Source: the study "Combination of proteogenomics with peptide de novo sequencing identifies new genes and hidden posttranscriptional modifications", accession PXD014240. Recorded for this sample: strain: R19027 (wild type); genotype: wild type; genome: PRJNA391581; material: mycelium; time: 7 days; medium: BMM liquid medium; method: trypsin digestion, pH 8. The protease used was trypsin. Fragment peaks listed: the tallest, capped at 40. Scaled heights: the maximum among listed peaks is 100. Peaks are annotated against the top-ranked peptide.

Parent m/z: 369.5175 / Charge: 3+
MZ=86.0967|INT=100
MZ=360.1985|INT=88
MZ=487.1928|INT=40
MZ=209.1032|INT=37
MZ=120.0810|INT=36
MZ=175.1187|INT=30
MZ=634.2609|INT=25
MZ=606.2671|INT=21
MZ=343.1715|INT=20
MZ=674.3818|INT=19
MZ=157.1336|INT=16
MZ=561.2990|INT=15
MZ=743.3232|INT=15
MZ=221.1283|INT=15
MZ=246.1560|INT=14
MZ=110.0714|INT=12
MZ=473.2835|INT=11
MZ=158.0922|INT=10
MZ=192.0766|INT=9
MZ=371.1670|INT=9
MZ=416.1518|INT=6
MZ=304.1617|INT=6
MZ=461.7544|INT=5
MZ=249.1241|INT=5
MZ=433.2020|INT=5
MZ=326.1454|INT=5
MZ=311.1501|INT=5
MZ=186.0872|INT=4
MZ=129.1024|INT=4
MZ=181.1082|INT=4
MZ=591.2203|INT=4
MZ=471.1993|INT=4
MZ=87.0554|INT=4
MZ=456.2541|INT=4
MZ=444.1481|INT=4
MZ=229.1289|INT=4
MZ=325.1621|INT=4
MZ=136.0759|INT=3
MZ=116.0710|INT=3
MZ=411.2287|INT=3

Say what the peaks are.
m/z 86.0967: immonium L/I
m/z 87.0554: immonium N
m/z 110.0714: immonium H
m/z 120.0810: immonium F
m/z 136.0759: immonium Y
m/z 158.0922: y1-NH3
m/z 175.1187: y1
m/z 181.1082: a2
m/z 186.0872: internal NA
m/z 209.1032: b2
m/z 229.1289: y2-NH3
m/z 246.1560: y2
m/z 343.1715: y3-NH3
m/z 360.1985: y3
m/z 456.2541: y4-NH3
m/z 473.2835: y4
m/z 487.1928: b4
m/z 606.2671: a5
m/z 634.2609: b5

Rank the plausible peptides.
1. AHYDFLNAR (confidence 0.99)

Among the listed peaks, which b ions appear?
b2, b4 and b5.

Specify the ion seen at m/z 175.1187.
The peak at m/z 175.1187 is y1: the last residue (R), charge 1+.

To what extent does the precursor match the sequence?
Calculation gives m/z 369.5174, hence an error of +0.2 ppm.

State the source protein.
leucine--tRNA ligase (SMACR_08166, A0A8S8ZKG9), residues 866 to 874.